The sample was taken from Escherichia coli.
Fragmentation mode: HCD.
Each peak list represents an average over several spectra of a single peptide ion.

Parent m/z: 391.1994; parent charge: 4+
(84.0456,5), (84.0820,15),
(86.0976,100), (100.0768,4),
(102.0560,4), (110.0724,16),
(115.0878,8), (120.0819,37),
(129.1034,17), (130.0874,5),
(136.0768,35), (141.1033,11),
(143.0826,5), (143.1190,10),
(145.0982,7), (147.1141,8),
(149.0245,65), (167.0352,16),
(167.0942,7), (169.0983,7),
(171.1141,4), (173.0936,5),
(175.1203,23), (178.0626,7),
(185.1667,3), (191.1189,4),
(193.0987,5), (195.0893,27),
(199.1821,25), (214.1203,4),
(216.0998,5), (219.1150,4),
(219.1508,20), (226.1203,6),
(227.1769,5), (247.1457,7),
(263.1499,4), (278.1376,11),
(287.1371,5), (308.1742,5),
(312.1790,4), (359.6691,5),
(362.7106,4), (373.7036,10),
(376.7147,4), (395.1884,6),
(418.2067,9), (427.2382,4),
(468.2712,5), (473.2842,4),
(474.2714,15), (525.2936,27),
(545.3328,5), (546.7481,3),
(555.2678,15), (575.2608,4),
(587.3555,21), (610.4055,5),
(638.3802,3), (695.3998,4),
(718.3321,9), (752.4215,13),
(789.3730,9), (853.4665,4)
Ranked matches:
1. LIPAGTGYAYHQDR, 0.90
Mods: none
Molecular formula: C70H104N20O21
Theoretical neutral mass: 1560.7685 Da
Taxon: Escherichia coli
Peak labels:
mz,ion
175.1203,y1
418.2067,y3
555.2678,y4
278.1376,y4^2
718.3321,y5
359.6691,y5^2
789.3730,y6
395.1884,y6^2
227.1769,b2
546.7481,y9-18^2
575.2608,y10-18^2
199.1821,a2
216.0998,GTG internal
226.1203,PAG internal
287.1371,AGTG internal
84.0456,imm Q-17
86.0976,imm L/I
110.0724,imm H
136.0768,imm Y